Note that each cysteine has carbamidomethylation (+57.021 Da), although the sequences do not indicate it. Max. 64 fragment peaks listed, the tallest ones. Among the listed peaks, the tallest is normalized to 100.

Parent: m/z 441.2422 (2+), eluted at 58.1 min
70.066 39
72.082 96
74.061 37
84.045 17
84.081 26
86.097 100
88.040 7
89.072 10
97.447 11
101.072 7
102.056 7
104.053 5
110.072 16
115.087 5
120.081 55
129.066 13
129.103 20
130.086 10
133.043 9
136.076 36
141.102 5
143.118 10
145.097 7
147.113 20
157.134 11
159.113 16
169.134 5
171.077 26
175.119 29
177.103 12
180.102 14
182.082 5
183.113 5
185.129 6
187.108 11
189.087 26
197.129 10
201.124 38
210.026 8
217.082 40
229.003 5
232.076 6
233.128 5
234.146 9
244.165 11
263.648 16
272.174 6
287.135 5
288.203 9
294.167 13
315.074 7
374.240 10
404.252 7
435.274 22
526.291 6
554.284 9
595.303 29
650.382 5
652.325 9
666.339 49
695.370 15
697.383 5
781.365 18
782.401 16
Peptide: VSSGFGLSK
Certainty: 98%
Molecular formula: C39H64N10O13 | Error: +5.0 ppm | Explained intensity: 36% | Bond coverage: 5 of 8 | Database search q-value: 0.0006 | Source protein: WD repeat and FYVE domain-containing protein 3 (Wdfy3, Q6VNB8) | Organism: Mus musculus | Neutral mass: 880.470 Da
Matched peaks: Imm-L/I at 86.097; Imm-V at 72.082; Imm-F at 120.081; Imm-K-NH3 at 84.081; y1 at 147.113; y1-H2O at 129.103; a2 at 159.113; y8 at 782.401; y7 at 695.370; b2 at 187.108; y1-NH3 at 130.086; y2 at 234.146; y4 at 404.252
Further peaks fit a co-eluting peptide: TDACFIR, charge 2, m/z 441.71; its peaks: y1 at 175.119; b2 at 217.082; y2 at 288.203; y3 at 435.274; y4 at 595.303; y5 at 666.339; y6 at 781.365

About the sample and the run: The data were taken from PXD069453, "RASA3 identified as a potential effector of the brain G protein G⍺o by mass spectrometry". Organism: Mus musculus. Conditions of this sample: material: whole brain lysate immunoprecipitate; treatment: anti-Gαo IP, GDP; dose: 100 µM nucleotide; extract: gel plug in-gel tryptic digest. The proteins had been digested by trypsin. The measurements used Q Exactive Plus as the mass spectrometer and HCD for fragmentation.